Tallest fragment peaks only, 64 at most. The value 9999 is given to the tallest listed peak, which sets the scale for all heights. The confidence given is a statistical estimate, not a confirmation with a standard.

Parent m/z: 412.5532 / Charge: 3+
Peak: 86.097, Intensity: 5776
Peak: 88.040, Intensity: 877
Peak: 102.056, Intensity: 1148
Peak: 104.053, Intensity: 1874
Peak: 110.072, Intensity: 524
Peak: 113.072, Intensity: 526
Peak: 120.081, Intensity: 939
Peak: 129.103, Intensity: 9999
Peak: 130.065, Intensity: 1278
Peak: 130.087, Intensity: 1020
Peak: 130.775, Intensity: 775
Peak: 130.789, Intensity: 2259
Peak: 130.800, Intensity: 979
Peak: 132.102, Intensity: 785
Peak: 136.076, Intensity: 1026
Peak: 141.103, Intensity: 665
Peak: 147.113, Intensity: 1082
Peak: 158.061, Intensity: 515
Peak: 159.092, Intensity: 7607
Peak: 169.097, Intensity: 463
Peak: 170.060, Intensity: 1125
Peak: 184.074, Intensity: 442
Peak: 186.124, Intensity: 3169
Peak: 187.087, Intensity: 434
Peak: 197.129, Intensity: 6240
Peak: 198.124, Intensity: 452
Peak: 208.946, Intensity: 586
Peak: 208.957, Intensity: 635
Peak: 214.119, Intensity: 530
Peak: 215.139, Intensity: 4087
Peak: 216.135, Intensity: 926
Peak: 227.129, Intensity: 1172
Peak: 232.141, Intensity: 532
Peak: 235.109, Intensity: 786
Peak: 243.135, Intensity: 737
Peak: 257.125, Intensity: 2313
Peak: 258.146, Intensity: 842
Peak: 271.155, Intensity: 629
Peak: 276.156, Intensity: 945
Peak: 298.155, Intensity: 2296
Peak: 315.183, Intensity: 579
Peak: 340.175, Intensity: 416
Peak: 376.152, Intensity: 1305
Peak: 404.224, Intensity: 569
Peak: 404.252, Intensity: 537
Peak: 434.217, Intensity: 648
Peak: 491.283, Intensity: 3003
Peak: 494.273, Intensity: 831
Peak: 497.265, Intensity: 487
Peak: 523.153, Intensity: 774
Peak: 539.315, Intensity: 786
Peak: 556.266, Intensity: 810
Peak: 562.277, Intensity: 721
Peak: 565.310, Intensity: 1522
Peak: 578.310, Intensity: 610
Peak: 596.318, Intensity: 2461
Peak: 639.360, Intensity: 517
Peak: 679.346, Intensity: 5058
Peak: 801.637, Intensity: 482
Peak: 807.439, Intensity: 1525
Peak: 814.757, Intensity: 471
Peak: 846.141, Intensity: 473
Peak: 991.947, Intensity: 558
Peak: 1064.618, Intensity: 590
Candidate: EIWKGMSKEK (99%)
Monoisotopic mass: 1234.6380 Da | Matched intensity: 57% | Backbone bonds with an ion: 7 of 9 | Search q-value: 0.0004 | Protein: FACT complex subunit SSRP1 (SSRP1, Q08945) | Location: 583-592 | Species: Homo sapiens
Identified fragments:
Peak: 86.097, Intensity: 5776 <imm. L/I>
Peak: 88.040, Intensity: 877 <unknown>
Peak: 102.056, Intensity: 1148 <a1>
Peak: 104.053, Intensity: 1874 <imm. M>
Peak: 110.072, Intensity: 524 <unknown>
Peak: 113.072, Intensity: 526 <unknown>
Peak: 120.081, Intensity: 939 <unknown>
Peak: 129.103, Intensity: 9999 <y1-H2O>
Peak: 130.065, Intensity: 1278 <unknown>
Peak: 130.087, Intensity: 1020 <y1-NH3>
Peak: 130.775, Intensity: 775 <unknown>
Peak: 130.789, Intensity: 2259 <unknown>
Peak: 130.800, Intensity: 979 <unknown>
Peak: 132.102, Intensity: 785 <unknown>
Peak: 136.076, Intensity: 1026 <unknown>
Peak: 141.103, Intensity: 665 <unknown>
Peak: 147.113, Intensity: 1082 <y1>
Peak: 158.061, Intensity: 515 <unknown>
Peak: 159.092, Intensity: 7607 <imm. W>
Peak: 169.097, Intensity: 463 <unknown>
Peak: 170.060, Intensity: 1125 <unknown>
Peak: 184.074, Intensity: 442 <unknown>
Peak: 186.124, Intensity: 3169 <internal-KG>
Peak: 187.087, Intensity: 434 <unknown>
Peak: 197.129, Intensity: 6240 <unknown>
Peak: 198.124, Intensity: 452 <internal-SK-H2O>
Peak: 208.946, Intensity: 586 <unknown>
Peak: 208.957, Intensity: 635 <unknown>
Peak: 214.119, Intensity: 530 <unknown>
Peak: 215.139, Intensity: 4087 <a2>
Peak: 216.135, Intensity: 926 <internal-SK>
Peak: 227.129, Intensity: 1172 <unknown>
Peak: 232.141, Intensity: 532 <unknown>
Peak: 235.109, Intensity: 786 <unknown>
Peak: 243.135, Intensity: 737 <b2>
Peak: 257.125, Intensity: 2313 <unknown>
Peak: 258.146, Intensity: 842 <y2-H2O>
Peak: 271.155, Intensity: 629 <unknown>
Peak: 276.156, Intensity: 945 <y2>
Peak: 298.155, Intensity: 2296 <unknown>
Peak: 315.183, Intensity: 579 <internal-WK>
Peak: 340.175, Intensity: 416 <y6++>
Peak: 376.152, Intensity: 1305 <unknown>
Peak: 404.224, Intensity: 569 <y7++>
Peak: 404.252, Intensity: 537 <y3>
Peak: 434.217, Intensity: 648 <unknown>
Peak: 491.283, Intensity: 3003 <y4>
Peak: 494.273, Intensity: 831 <unknown>
Peak: 497.265, Intensity: 487 <y8++>
Peak: 523.153, Intensity: 774 <unknown>
Peak: 539.315, Intensity: 786 <unknown>
Peak: 556.266, Intensity: 810 <unknown>
Peak: 562.277, Intensity: 721 <unknown>
Peak: 565.310, Intensity: 1522 <unknown>
Peak: 578.310, Intensity: 610 <unknown>
Peak: 596.318, Intensity: 2461 <b5-H2O>
Peak: 639.360, Intensity: 517 <unknown>
Peak: 679.346, Intensity: 5058 <y6>
Peak: 801.637, Intensity: 482 <unknown>
Peak: 807.439, Intensity: 1525 <y7>
Peak: 814.757, Intensity: 471 <unknown>
Peak: 846.141, Intensity: 473 <unknown>
Peak: 991.947, Intensity: 558 <unknown>
Peak: 1064.618, Intensity: 590 <unknown>

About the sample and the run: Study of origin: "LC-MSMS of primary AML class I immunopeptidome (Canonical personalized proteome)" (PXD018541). In terms of species, the sample is from Homo sapiens. Sample details: material: leukemic blasts; clinical group: acute myeloid leukemia; extract: MHC class I peptides. Enzyme: none (no digestion step). What were the spectra measured on? Q Exactive HF.